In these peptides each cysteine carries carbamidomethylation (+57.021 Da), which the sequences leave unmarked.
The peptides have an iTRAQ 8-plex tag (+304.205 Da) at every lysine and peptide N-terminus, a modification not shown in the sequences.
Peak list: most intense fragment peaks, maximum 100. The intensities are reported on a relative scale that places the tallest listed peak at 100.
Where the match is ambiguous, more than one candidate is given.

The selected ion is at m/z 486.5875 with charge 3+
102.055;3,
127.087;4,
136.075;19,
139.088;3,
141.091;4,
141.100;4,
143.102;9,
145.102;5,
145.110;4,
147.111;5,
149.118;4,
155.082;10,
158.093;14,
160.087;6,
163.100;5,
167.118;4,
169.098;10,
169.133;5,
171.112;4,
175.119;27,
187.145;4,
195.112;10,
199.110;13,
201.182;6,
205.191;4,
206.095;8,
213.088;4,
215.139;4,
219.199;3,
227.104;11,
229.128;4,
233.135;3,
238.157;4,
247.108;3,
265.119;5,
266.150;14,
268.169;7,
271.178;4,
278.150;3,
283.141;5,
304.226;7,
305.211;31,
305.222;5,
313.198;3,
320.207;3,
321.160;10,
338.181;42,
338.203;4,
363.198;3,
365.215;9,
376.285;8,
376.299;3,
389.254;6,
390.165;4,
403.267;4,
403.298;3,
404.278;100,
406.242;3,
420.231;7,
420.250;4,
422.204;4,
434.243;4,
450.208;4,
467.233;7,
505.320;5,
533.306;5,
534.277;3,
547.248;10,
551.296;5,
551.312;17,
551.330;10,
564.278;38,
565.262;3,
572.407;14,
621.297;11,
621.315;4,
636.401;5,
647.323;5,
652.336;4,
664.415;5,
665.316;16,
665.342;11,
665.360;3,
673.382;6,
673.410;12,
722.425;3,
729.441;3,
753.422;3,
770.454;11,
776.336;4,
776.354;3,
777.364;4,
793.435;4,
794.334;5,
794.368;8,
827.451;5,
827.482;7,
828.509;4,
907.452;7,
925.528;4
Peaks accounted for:
- y1, 175.119
- y2, 338.181
- y3, 467.233
- y4, 564.278
- y5, 665.316
- y6, 794.368
- y7, 907.452
- b1, 404.278
- b2, 551.312
- b4, 793.435
- y1-NH3, 158.093
- y2-NH3, 321.160
- y4-NH3, 547.248
- y5-H2O, 647.323
- y6-H2O, 776.354
- b2-H2O, 533.306
- b4-CH4SO, 729.441
- a1, 376.285
- a3, 636.401
- int(PE), 227.104
- int(M(ox)LE), 390.165
- imm(E), 102.055
- imm(Y), 136.075
- intact tag, 305.211
Suggested sequence: VM(ox)LETPEYR (0.99)
Modifications: oxidation on M2 | Elemental formula: C57[13C]7H104N15[15N]O20S | Matched intensity: 49% | Bonds covered: 8 of 8 | Residues the ladder does not order: none

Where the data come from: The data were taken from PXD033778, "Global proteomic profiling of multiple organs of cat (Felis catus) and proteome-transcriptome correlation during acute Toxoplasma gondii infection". Sample: Felis catus. Conditions of this sample: time: 7 days post-infection. Proteolytic enzyme: trypsin. Acquisition was done on TripleTOF 5600.